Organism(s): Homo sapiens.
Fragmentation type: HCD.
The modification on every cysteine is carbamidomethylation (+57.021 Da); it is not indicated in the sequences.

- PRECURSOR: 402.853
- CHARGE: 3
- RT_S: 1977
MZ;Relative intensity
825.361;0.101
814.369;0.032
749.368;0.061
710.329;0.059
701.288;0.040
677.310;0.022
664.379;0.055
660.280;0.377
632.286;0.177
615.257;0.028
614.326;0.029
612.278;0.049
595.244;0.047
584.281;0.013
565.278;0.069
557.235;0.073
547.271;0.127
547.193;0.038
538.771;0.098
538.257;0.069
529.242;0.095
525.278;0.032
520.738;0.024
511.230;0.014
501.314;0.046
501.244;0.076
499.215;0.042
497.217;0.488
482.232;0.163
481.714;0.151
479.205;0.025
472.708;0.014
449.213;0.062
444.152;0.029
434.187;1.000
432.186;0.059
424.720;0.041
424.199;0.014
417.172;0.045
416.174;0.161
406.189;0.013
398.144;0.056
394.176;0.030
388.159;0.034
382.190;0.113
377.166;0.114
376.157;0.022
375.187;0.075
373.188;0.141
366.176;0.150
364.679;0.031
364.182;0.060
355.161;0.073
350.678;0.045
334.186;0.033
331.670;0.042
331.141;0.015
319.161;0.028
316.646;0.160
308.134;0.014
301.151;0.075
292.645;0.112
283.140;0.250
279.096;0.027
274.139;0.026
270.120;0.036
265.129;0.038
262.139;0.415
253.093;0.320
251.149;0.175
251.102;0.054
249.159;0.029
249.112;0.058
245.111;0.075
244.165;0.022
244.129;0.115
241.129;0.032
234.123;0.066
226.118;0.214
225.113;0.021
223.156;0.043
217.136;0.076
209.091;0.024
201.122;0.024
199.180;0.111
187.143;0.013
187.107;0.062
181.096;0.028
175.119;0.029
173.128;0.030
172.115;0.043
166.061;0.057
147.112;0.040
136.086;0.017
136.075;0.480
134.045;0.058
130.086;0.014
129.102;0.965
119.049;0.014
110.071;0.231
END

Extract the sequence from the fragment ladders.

Precursor m/z = 402.853, charge = 3+, neutral mass = 1205.537 Da.

y series (read from the C-terminus; start 19.018, water plus a proton):
y1 134.045: +115.027 = D
y2 262.139: +128.094 = K
y3 377.166: +115.027 = D
y4 434.187: +57.021 = G
y5 547.271: +113.084 = L/I
y6 710.329: +163.058 = Y
y7 825.361: +115.032 = D
From the last y ion up to MH+: 381.18 = a stretch of undetermined residues

b series read N-terminus first; origin at a proton (1.007):
b? 382.190: +381.183 = a stretch of undetermined residues
b? 497.217: +115.027 = D
b? 660.280: +163.063 = Y

Sequence with mass gaps: <381.183>DYLGDKD. L stands for leucine or isoleucine, which have the same mass.

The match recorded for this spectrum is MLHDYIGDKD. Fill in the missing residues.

381.183 = MLH (calculated 381.183)
The whole peptide comes to 1205.539 Da, against 1205.537 measured.

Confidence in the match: 0.99
Explained peaks: y1+ (134.045); y2+ (262.139); y3+ (377.166); y4+ (434.187); y5+ (547.271); y5++ (274.139); y6+ (710.329); y7+ (825.361); y8++ (481.714); y9++ (538.257); b3+ (382.190); b4+ (497.217); b4++ (249.112); b5+ (660.280); y2-H2O+ (244.129); y2-NH3+ (245.111); y4-H2O+ (416.174); y8-H2O++ (472.708); b3-H2O+ (364.182); b4-H2O+ (479.205); a2+ (217.136); a5+ (632.286); int LH-CO (223.156); int DY-CO (251.102); int LH (251.149); int HD (253.093); int DY (279.096); int GDK (301.151); int LHD (366.176); int LHDY (529.242); imm H (110.071); imm Y (136.075)